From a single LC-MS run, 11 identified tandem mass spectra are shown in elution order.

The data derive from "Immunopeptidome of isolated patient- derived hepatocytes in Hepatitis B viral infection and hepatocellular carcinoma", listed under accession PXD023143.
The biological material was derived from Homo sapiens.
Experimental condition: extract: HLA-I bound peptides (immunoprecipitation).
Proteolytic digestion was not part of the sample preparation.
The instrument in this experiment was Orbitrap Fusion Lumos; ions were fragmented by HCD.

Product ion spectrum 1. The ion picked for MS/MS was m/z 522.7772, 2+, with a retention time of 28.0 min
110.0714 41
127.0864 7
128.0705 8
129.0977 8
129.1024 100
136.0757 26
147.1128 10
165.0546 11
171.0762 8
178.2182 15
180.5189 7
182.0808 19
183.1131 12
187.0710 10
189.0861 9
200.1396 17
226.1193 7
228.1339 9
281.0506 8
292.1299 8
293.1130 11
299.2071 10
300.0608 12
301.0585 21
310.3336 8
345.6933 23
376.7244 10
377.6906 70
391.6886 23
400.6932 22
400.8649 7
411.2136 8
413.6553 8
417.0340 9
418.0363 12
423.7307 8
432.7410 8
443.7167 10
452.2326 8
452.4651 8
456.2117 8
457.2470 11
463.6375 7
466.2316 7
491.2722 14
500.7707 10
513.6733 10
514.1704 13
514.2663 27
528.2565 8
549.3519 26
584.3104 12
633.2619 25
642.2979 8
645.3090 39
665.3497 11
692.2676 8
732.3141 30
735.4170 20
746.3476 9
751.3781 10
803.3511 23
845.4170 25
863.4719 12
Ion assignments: 110.0714 Imm-H, 514.2663 precursor-NH3^2, 549.3519 b5, 136.0757 Imm-Y, 633.2619 y5, 845.4170 y7, 735.4170 b7, 182.0808 y1, 200.1396 b2, 183.1131 b2-NH3, 863.4719 b8, 293.1130 y2-NH3, 299.2071 b3, 746.3476 y6, 423.7307 b8-NH3^2, 292.1299 y2-H2O
Peptide call: AKVLHGEQY
Estimated confidence: high
Lower-ranked matches: -
Precursor error: -0.1 ppm
Protein match: Peroxisomal multifunctional enzyme type 2 (HSD17B4, P51659)
Organism: Homo sapiens
Residues whose order the peaks leave open: A1-K2, G6-E7

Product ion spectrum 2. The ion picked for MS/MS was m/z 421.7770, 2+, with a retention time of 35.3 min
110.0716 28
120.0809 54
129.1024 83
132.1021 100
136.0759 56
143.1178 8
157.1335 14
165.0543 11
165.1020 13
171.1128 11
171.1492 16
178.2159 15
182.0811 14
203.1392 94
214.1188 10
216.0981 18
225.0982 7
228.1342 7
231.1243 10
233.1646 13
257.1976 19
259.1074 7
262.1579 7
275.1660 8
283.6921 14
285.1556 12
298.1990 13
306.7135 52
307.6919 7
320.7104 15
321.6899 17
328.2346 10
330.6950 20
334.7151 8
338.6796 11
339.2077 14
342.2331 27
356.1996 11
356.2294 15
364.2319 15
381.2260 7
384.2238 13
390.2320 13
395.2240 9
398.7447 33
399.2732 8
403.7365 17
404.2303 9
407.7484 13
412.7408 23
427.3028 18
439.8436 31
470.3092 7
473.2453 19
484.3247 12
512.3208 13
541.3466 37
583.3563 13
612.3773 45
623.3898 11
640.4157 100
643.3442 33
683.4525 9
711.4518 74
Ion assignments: 640.4157 b7, 132.1021 y1, 203.1392 y2, 711.4518 b8, 541.3466 b6, 257.1976 b2, 427.3028 b4, 356.2294 b8^2, 320.7104 b7^2, 285.1556 int. AVGG, 484.3247 b5, 623.3898 b7-NH3, 328.2346 b3, 214.1188 int. VGG, 683.4525 a8, 228.1342 int. AVG
Peptide call: KKAVGGVAL
Estimated confidence: high
Lower-ranked matches: -
Precursor error: +1.1 ppm
Protein match: Peroxisome assembly protein 12 (PEX12, O00623)
Organism: Homo sapiens
Residues whose order the peaks leave open: none

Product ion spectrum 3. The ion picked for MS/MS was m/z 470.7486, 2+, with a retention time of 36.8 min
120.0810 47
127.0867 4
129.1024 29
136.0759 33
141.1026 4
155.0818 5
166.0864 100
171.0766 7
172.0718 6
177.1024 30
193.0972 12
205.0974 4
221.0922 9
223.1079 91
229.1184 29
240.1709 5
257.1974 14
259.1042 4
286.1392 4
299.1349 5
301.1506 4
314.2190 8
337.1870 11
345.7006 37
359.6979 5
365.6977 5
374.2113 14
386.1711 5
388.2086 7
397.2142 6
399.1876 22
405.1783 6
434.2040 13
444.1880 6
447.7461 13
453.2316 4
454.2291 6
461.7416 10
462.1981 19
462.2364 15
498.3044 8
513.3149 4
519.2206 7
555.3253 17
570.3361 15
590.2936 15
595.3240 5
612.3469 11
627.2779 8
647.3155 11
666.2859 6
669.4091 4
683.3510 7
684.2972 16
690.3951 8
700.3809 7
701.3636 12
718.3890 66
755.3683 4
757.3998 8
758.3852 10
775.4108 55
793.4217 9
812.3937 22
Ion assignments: 166.0864 y1, 223.1079 y2, 718.3890 b7, 775.4108 b8, 120.0810 Imm-F, 136.0759 Imm-Y, 812.3937 y8, 462.1981 int. PSGYG, 555.3253 b6, 684.2972 y7, 462.2364 precursor-NH3^2, 257.1974 b2, 701.3636 b7-NH3, 193.0972 int. GY-CO, 758.3852 b8-NH3, 461.7416 precursor-H2O^2, 221.0922 int. GY, 314.2190 b3, 690.3951 a7, 498.3044 b5, 627.2779 y6, 757.3998 b8-H2O, 388.2086 b8^2, 700.3809 b7-H2O, 666.2859 y7-H2O, 405.1783 int. PSGY, 240.1709 b2-NH3, 359.6979 b7^2, 386.1711 y3, 299.1349 int. GPSG, 155.0818 int. GP, 205.0974 y2-H2O, 127.0867 int. GP-CO
Peptide call: KKGPSGYGF
Estimated confidence: high
Lower-ranked matches: -
Precursor error: +1.3 ppm
Protein match: Na(+)/H(+) exchange regulatory cofactor NHE-RF1 (NHERF1, O14745)
Organism: Homo sapiens
Residues whose order the peaks leave open: P4-S5

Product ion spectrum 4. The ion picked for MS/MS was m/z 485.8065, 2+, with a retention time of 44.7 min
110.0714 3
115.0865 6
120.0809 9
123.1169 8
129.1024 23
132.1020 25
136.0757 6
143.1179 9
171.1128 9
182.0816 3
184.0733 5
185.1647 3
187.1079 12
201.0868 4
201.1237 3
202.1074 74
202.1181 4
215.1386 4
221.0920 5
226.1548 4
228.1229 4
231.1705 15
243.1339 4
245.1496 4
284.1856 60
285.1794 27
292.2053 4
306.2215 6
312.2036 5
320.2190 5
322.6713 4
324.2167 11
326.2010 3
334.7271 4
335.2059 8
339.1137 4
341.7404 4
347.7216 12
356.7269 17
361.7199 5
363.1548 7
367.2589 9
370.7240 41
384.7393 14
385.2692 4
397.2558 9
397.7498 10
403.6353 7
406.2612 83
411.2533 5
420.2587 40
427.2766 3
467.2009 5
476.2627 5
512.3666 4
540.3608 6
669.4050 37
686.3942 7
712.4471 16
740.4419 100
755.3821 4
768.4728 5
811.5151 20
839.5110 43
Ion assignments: 740.4419 b7, 839.5110 b8, 370.7240 b7^2, 420.2587 b8^2, 669.4050 b6, 132.1020 y1, 811.5151 a8, 712.4471 a7, 231.1705 y2, 335.2059 b6^2, 540.3608 b5, 411.2533 b8-H2O^2, 361.7199 b7-H2O^2, 512.3666 a5, 326.2010 b6-H2O^2, 427.2766 b4
Peptide call: AKRAIEAVL
Estimated confidence: high
Lower-ranked matches: -
Precursor error: +1.4 ppm
Protein match: tRNA (adenine(37)-N6)-methyltransferase (TRMO, Q9BU70)
Organism: Homo sapiens
Residues whose order the peaks leave open: A1-A4

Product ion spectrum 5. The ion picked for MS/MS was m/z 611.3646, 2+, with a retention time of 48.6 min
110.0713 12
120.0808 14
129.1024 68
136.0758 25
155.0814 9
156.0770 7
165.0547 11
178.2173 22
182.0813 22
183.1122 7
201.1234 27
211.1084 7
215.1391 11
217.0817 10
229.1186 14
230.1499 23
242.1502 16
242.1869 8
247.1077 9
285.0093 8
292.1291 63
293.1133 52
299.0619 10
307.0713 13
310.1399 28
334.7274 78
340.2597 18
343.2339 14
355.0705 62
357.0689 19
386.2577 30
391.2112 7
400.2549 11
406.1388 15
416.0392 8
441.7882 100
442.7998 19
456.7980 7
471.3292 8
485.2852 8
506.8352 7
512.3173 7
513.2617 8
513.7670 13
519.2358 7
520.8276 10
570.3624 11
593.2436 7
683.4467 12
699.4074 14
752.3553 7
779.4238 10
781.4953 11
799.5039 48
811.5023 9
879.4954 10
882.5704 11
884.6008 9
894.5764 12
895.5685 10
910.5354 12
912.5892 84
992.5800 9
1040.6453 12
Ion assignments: 912.5892 b8, 292.1291 y2-H2O, 293.1133 y2-NH3, 799.5039 b7, 310.1399 y2, 136.0758 Imm-Y, 230.1499 b2, 182.0813 y1, 343.2339 b3, 1040.6453 b9, 894.5764 b8-H2O, 781.4953 b7-H2O, 400.2549 b7^2, 879.4954 y7, 520.8276 b9^2, 895.5685 b8-NH3, 992.5800 y8, 471.3292 b4, 456.7980 b8^2, 512.3173 b9-NH3^2
Peptide call: TKLKNTLIQY
Estimated confidence: high
Lower-ranked matches: -
Precursor error: +1.5 ppm
Protein match: StAR-related lipid transfer protein 4 (STARD4, Q96DR4)
Organism: Homo sapiens
Residues whose order the peaks leave open: T1-K2, N5-L7

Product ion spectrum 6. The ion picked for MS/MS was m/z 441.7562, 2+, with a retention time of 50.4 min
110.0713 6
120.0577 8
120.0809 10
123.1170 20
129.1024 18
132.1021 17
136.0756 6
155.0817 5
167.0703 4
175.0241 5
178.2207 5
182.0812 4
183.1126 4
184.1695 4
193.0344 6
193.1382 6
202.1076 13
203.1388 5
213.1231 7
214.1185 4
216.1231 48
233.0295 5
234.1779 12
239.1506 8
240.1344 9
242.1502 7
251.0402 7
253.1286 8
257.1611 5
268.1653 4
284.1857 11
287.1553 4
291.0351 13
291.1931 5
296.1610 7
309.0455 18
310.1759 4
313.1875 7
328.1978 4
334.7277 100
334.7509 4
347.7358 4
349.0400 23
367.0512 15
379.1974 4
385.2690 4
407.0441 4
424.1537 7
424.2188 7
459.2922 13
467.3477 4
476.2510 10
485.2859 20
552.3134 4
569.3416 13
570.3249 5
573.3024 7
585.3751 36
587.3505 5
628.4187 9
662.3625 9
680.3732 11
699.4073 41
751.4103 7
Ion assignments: 132.1021 y1, 459.2922 y4, 680.3732 b6, 662.3625 b6-H2O, 296.1610 b3, 424.2188 b4, 751.4103 b7, 313.1875 y3-H2O, 570.3249 y5-NH3, 587.3505 y5, 155.0817 a2, 203.1388 y2, 552.3134 b5, 268.1653 a3
Peptide call: (-17.03)-QALQKQAL
Estimated confidence: fairly high
Lower-ranked matches: -
Precursor error: +0.9 ppm
Protein match: G0/G1 switch protein 2 (G0S2, P27469)
Organism: Homo sapiens
Residues whose order the peaks leave open: Q1-L3

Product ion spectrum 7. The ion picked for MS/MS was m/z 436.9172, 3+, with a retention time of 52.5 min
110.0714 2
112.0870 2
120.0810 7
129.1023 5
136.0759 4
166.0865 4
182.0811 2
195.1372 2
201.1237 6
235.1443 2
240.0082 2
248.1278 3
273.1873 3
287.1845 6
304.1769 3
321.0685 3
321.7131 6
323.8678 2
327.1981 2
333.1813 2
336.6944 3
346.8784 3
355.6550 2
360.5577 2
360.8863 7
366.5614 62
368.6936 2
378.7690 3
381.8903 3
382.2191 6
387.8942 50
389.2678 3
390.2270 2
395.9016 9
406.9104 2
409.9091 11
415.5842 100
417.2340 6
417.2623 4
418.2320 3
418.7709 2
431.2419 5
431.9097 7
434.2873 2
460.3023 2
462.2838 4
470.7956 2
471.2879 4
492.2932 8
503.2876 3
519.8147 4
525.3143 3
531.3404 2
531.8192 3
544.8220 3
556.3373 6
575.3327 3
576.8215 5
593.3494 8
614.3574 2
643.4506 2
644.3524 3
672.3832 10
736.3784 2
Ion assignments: 415.5842 precursor-CH4SO^3, 672.3832 y6-CH4SO, 492.2932 y4, 120.0810 Imm-F, 287.1845 b4^2, 556.3373 b4-NH3, 431.2419 precursor-NH3^3, 576.8215 y9^2, 417.2623 b3, 166.0865 y1, 471.2879 y8-CH4SO^2, 389.2678 a3, 575.3327 y5-CH4SO, 336.6944 y6-CH4SO^2, 304.1769 b2, 544.8220 y9-CH4SO^2, 503.2876 y8^2, 327.1981 b5-NH3^2, 736.3784 y6, 112.0870 Imm-R-NH3, 368.6936 y6^2
Peptide call: RFIRPM(+15.99)GLRF
Estimated confidence: fairly high
Lower-ranked matches: -
Precursor error: +1.0 ppm
Protein match: Ribosome biogenesis protein NSA2 homolog (NSA2, O95478)
Organism: Homo sapiens
Residues whose order the peaks leave open: P5-M6, G7-R9

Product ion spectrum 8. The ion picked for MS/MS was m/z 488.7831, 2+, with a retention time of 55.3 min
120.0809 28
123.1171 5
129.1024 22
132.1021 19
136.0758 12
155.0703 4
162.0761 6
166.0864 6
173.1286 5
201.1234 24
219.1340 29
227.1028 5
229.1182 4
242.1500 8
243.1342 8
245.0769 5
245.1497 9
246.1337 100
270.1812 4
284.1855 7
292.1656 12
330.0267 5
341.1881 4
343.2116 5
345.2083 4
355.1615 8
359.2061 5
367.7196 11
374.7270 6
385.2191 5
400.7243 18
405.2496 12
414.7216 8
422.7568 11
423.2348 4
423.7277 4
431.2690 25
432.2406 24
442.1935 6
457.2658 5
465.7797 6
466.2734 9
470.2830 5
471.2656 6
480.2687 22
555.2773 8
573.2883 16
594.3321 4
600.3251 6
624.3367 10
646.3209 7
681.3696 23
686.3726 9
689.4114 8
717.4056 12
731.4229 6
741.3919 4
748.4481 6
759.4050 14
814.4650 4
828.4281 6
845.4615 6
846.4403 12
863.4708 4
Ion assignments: 120.0809 Imm-F, 431.2690 y7^2, 201.1234 a2, 480.2687 precursor-NH3^2, 132.1021 y1, 717.4056 b6, 422.7568 y7-NH3^2, 414.7216 b7-NH3^2, 689.4114 a6, 242.1500 y2-H2O, 243.1342 y2-NH3, 374.7270 y6^2, 731.4229 y6-NH3, 748.4481 y6, 845.4615 b7, 385.2191 b3, 359.2061 b6^2, 229.1182 b2, 423.2348 b7^2
Peptide call: DIRKGFQL
Estimated confidence: fairly high
Lower-ranked matches: -
Precursor error: +1.5 ppm
Protein match: Inverted formin-2 (INF2, Q27J81)
Organism: Homo sapiens
Residues whose order the peaks leave open: K4-F6

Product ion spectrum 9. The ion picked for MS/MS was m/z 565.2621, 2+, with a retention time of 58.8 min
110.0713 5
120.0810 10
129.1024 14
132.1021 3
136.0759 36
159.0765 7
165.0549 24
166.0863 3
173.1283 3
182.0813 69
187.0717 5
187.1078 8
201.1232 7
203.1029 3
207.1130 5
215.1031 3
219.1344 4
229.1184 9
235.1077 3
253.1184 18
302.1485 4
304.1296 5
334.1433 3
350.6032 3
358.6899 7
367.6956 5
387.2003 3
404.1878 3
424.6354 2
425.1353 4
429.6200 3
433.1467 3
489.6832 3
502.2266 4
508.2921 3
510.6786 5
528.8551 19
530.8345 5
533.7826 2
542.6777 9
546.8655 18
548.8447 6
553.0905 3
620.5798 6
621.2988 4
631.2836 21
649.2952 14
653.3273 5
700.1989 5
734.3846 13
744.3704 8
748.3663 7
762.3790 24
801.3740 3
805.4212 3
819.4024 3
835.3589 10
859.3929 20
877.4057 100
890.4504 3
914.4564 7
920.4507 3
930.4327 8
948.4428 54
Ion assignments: 877.4057 b7, 182.0813 y1, 948.4428 b8, 136.0759 Imm-Y, 762.3790 b6, 631.2836 b5-H2O, 859.3929 b7-H2O, 253.1184 y2, 649.2952 b5, 734.3846 a6, 120.0810 Imm-F, 229.1184 int. ID, 930.4327 b8-H2O, 744.3704 b6-H2O, 201.1232 int. ID-CO, 159.0765 int. DA-CO, 187.0717 int. DA, 502.2266 b4, 621.2988 a5, 235.1077 y2-H2O, 920.4507 a8, 387.2003 b3, 203.1029 a2
Peptide call: ETRDFIDAY
Estimated confidence: high
Lower-ranked matches: -
Precursor error: +0.8 ppm
Protein match: Cytochrome P450 2J2 (CYP2J2, P51589)
Organism: Homo sapiens
Residues whose order the peaks leave open: E1-R3

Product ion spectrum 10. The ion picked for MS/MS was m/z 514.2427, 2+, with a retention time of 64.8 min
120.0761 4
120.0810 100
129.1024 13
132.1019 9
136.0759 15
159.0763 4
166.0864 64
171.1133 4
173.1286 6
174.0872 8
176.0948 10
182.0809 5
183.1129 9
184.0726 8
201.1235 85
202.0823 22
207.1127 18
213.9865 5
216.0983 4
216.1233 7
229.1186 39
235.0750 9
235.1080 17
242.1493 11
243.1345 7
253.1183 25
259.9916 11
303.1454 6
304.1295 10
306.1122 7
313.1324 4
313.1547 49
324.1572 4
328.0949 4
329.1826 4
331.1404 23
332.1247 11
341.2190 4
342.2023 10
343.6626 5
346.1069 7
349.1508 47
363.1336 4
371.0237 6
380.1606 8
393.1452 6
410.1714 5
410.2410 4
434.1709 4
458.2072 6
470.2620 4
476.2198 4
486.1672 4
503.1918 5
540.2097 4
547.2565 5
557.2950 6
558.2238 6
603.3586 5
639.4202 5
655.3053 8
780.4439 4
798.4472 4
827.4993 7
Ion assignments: 120.0810 Imm-F, 201.1235 a2, 166.0864 y1, 229.1186 b2, 253.1183 y2, 235.1080 y2-H2O, 242.1493 int. IQ, 342.2023 b3, 235.0750 int. SM(+15.99), 306.1122 int. SM(+15.99)A, 393.1452 int. SM(+15.99)AS, 558.2238 y5, 557.2950 b5, 159.0763 int. AS, 363.1336 int. QSM(+15.99), 476.2198 int. IQSM(+15.99), 216.0983 int. QS, 434.1709 int. QSM(+15.99)A, 324.1572 y3, 470.2620 b4, 329.1826 int. IQS, 540.2097 y5-H2O
Peptide call: DIIQSM(+15.99)ASF
Estimated confidence: high
Lower-ranked matches: -
Precursor error: +1.6 ppm
Protein match: BBSome complex member BBS2 (BBS2, Q9BXC9)
Organism: Homo sapiens
Residues whose order the peaks leave open: D1-I2

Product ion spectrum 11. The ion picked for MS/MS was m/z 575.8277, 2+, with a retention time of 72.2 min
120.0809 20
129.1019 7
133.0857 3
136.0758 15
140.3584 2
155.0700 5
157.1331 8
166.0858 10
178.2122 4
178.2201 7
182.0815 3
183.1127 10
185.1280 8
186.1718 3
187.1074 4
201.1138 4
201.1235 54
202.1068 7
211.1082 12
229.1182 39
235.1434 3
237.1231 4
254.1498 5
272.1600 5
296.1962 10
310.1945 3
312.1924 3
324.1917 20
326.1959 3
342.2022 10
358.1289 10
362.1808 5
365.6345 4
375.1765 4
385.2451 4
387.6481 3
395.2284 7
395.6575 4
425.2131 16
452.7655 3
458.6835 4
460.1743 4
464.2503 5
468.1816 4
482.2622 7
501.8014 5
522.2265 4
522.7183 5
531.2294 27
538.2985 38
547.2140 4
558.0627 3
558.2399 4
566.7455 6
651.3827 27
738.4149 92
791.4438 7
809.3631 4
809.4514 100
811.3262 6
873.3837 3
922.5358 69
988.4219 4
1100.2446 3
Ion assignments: 809.4514 y7, 738.4149 y6, 922.5358 y8, 201.1235 a2, 229.1182 b2, 538.2985 y4, 651.3827 y5, 324.1917 b3-H2O, 425.2131 y3, 136.0758 Imm-Y, 211.1082 b2-H2O, 342.2022 b3, 157.1331 int. IA-CO, 185.1280 int. IA, 791.4438 y7-H2O, 482.2622 b5-H2O, 395.2284 b4-H2O, 254.1498 int. IAS-H2O, 272.1600 int. IAS, 385.2451 int. IASI, 182.0815 y1, 452.7655 y8-H2O^2, 326.1959 y5^2
Peptide call: EVIASIISRY
Estimated confidence: high
Lower-ranked matches: -
Precursor error: +1.3 ppm
Protein match: Transcription termination factor 1, mitochondrial (MTERF1, Q99551)
Organism: Homo sapiens
Residues whose order the peaks leave open: E1-V2, S8-R9